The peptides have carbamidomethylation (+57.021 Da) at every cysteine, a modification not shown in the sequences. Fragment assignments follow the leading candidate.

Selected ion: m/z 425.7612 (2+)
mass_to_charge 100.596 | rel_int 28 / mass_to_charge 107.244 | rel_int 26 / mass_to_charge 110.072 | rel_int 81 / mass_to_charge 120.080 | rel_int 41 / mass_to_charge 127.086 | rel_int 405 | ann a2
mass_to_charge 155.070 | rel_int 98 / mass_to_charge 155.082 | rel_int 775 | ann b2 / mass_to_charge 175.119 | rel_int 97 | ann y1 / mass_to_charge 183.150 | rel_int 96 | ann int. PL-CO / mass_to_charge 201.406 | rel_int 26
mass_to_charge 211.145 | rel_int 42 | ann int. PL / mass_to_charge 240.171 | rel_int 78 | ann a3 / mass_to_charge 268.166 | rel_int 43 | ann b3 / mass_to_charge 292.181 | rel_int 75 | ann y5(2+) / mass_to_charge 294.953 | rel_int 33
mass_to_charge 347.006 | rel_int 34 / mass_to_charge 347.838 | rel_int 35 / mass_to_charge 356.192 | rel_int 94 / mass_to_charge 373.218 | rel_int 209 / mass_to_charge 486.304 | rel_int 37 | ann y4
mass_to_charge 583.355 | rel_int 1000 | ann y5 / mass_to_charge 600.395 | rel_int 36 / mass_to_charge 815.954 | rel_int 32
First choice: GPLPTLPR 0.90
Molecular formula: C39H67N11O10
Monoisotopic mass: 849.5072 Da
Precursor error: +0.7 ppm
Measured neutral mass: 849.508 Da
Stretches of unproven order: G1-P2, T5-P7

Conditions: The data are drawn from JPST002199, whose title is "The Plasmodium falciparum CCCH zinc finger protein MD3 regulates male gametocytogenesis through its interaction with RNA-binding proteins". The sample: organism: Plasmodium falciparum. Protease used: trypsin. Fragmentation used: HCD.